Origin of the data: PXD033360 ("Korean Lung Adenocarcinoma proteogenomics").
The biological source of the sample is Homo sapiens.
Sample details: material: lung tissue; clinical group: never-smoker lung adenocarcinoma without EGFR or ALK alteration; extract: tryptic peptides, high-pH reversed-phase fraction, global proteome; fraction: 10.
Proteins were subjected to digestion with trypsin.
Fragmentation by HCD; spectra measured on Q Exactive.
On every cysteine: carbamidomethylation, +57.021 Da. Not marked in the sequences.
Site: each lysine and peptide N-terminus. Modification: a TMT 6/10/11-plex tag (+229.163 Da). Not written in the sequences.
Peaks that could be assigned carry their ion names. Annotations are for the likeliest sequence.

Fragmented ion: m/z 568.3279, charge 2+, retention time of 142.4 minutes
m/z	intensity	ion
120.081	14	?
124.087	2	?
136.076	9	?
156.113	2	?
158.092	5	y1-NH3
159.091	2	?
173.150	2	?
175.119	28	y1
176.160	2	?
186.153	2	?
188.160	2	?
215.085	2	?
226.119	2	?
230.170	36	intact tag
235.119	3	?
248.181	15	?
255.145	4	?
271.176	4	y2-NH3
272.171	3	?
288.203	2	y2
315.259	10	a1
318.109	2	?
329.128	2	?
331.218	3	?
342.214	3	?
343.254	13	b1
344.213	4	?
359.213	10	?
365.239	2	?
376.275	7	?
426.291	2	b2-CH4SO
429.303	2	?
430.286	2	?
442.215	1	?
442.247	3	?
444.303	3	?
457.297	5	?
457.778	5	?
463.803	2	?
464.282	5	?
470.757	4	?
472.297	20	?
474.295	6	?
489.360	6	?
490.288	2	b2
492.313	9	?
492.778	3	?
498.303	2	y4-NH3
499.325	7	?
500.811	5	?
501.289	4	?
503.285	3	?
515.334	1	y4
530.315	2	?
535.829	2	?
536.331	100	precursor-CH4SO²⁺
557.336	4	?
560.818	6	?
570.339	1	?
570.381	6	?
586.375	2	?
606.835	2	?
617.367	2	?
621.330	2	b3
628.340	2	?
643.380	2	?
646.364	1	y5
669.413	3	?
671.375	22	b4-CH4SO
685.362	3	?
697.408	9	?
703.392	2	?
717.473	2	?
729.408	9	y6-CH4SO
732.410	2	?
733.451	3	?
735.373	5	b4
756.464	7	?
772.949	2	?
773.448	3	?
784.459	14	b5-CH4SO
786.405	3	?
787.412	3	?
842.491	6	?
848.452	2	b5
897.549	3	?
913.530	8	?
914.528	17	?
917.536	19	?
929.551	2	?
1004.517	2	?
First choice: LM[Oxidation]MNLLR
Est. probability: 0.50
Other candidates: LMM[Oxidation]NLLR (confidence 0.40)
The peaks do not settle the modification site.
Neutral mass: 1134.641 Da